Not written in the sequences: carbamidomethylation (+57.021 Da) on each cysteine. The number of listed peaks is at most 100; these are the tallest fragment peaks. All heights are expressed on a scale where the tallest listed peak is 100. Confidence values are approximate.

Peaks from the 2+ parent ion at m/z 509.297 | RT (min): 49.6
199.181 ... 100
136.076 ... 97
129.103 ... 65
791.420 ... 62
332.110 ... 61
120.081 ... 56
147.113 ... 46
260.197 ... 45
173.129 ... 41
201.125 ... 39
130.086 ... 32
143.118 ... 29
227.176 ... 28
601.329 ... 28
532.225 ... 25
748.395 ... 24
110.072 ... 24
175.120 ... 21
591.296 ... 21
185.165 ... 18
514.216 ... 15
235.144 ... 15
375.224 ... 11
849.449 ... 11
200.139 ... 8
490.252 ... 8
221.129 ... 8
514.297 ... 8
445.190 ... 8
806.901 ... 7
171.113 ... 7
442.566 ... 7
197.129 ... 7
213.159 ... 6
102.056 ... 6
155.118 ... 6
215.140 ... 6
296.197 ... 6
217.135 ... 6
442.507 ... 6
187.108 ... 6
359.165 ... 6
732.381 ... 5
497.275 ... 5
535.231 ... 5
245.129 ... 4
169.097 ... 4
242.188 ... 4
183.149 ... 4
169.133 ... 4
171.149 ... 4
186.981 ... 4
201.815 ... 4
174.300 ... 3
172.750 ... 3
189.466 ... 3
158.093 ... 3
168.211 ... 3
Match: LLSLTDDIK (99%)
Modifications: none; Molecular formula: C45H80N10O16; Calculated monoisotopic mass: 1016.5754 Da; Backbone bonds with an ion: 6 of 8; Protein: ATPase (FUT82_06440, A0A0B7GUZ4); Residues: 89-97; Order not shown by the fragments: S3-L4
Assigned peaks: y1-H2O at 129.103, y1-NH3 at 130.086, y1 at 147.113, a2 at 199.181, b2 at 227.176, y2-H2O at 242.188, y2 at 260.197, b3-H2O at 296.197, int(TDD) at 332.110, y3 at 375.224, int(LTDD) at 445.190, y4 at 490.252, y5 at 591.296, y7 at 791.420

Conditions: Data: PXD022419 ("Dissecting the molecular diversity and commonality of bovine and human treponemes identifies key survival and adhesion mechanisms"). Recorded for this sample: material: cell pellet. Proteins were digested with trypsin. Instrument | Q Exactive.